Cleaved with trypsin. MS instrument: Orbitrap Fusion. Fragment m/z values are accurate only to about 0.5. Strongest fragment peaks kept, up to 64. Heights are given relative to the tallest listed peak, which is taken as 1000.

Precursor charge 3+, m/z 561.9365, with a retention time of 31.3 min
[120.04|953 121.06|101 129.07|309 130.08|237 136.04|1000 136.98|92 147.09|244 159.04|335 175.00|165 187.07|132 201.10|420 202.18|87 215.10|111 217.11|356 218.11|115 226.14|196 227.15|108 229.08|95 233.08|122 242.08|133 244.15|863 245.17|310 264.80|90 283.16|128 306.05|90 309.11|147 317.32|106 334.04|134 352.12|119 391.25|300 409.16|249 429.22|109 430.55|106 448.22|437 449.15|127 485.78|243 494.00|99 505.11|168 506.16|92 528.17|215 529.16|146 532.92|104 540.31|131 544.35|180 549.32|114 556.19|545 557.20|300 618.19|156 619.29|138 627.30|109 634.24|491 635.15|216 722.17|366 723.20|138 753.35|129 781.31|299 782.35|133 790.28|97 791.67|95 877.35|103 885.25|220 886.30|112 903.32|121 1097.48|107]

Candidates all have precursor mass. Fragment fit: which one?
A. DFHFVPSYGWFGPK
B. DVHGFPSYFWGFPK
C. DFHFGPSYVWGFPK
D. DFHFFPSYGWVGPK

Choice B, DVHGFPSYFWGFPK.

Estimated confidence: 99%
Peak identities: 136.04 (Imm-Y) | 120.04 (Imm-F) | 244.15 (y2) | 634.24 (y5) | 448.22 (y4) | 159.04 (Imm-W) | 129.07 (y1-18) | 391.25 (y3) | 781.31 (y6) | 409.16 (b4) | 147.09 (y1) | 635.15 (y5 M+1) | 226.14 (y2-18) | 782.35 (y6 M+1) | 187.07 (a2) | 449.15 (y4 M+1) | 903.32 (b8) | 352.12 (b3) | 215.10 (b2)